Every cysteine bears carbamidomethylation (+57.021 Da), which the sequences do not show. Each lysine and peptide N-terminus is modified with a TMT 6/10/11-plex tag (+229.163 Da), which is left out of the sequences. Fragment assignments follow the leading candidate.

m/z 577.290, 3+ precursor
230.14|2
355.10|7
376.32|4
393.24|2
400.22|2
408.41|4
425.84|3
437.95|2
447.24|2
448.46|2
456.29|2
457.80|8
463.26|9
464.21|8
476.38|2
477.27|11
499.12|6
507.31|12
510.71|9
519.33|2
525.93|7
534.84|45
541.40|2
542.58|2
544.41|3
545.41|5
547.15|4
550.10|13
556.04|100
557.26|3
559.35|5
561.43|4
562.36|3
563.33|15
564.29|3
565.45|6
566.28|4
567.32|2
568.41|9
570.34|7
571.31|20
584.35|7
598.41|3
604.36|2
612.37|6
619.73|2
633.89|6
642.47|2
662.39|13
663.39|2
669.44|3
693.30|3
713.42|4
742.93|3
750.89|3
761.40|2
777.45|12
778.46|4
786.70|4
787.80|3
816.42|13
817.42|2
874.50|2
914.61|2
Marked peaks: 457.80 [y8++], 477.27 [b6++], 507.31 [b2], 534.84 [b7++], 563.33 [y5], 564.29 [y5 isotope], 571.31 [p-H2O+++], 584.35 [b8++], 604.36 [b3], 612.37 [y11++], 633.89 [b9++], 662.39 [y6], 663.39 [y6 isotope], 742.93 [b11++], 777.45 [y7], 816.42 [b5], 817.42 [b5 isotope]
Match: YNPPDHDVVAM(+15.99)AR (99%)
Formula: C72[13C]4H117N20[15N]O23S
Intensity explained: 39%
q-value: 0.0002
Source protein: Bromodomain-containing protein 2 (BRD2, P25440)
Residues: 428-440
Organism: Homo sapiens
Precursor neutral mass: 1728.848 Da
Stretches of unproven order: Y1-N2, P4-D5, A10-M11, A12-R13

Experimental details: The sample originates from Homo sapiens. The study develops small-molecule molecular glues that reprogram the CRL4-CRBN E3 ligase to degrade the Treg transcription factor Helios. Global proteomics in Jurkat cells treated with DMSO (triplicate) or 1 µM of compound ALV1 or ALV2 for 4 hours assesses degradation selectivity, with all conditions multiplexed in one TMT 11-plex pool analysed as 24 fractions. Sample details: run type: fraction series; strain: Jurkat; material: cells; health: T-cell acute lymphoblastic leukemia cell line; time: 4 hours; tmt channels: vehicle (DMSO) x3, ALV1 1 µM, ALV2 1 µM; fraction: 9. The proteins were cleaved with trypsin. Instrument: Orbitrap Fusion Lumos (fragmentation by CID). Expect fragment mass errors of up to 0.5 m/z.